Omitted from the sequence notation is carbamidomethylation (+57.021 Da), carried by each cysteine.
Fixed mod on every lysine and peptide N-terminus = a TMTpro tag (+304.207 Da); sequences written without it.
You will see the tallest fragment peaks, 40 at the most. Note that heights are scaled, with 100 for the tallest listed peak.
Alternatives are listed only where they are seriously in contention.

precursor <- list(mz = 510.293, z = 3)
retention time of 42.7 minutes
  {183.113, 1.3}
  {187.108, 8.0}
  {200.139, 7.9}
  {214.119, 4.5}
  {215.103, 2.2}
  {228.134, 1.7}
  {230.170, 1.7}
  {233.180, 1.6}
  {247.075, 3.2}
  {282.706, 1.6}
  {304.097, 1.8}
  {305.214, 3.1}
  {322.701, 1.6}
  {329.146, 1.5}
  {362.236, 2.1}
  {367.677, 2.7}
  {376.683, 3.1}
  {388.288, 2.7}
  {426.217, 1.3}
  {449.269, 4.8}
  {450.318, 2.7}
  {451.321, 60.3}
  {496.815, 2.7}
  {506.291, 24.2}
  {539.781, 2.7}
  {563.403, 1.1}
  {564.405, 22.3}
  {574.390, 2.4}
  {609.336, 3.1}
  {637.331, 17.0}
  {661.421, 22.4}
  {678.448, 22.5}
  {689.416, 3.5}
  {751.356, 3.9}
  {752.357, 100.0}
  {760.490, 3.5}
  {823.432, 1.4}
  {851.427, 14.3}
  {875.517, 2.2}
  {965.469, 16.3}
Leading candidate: GSGMDVNLK, probability 0.99
Molecular formula: C53[13C]14H115N13[15N]4O20S; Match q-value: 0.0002; Protein match: AHNAK nucleoprotein (Ahnak, E9Q616); Residues: 5215-5223; Precursor neutral mass: 1527.857 Da; Stretches of unproven order: none
Assignments: internal DV-CO = 187.108, internal NL-CO = 200.139, internal VN = 214.119, internal DV = 215.103, internal NL = 228.134, internal MD = 247.075, y2 2+ = 282.706, internal GMD = 304.097, cleaved tag = 305.214, internal DVN = 329.146, b1 = 362.236, b2 = 449.269, y1 = 451.321, b3 = 506.291, y2 = 564.405, a4 = 609.336, b4 = 637.331, y3-NH3 = 661.421, y3 = 678.448, b5 = 752.357, y4-NH3 = 760.490, a6 = 823.432, b6 = 851.427, y5-NH3 = 875.517, b7 = 965.469

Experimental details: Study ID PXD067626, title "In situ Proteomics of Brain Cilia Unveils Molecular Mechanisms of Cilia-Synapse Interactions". Organism of origin: Mus musculus. Sample details: extract: streptavidin-enriched biotinylated proteins; fraction: fraction 6. For digestion, trypsin was used. The fragments were produced by HCD.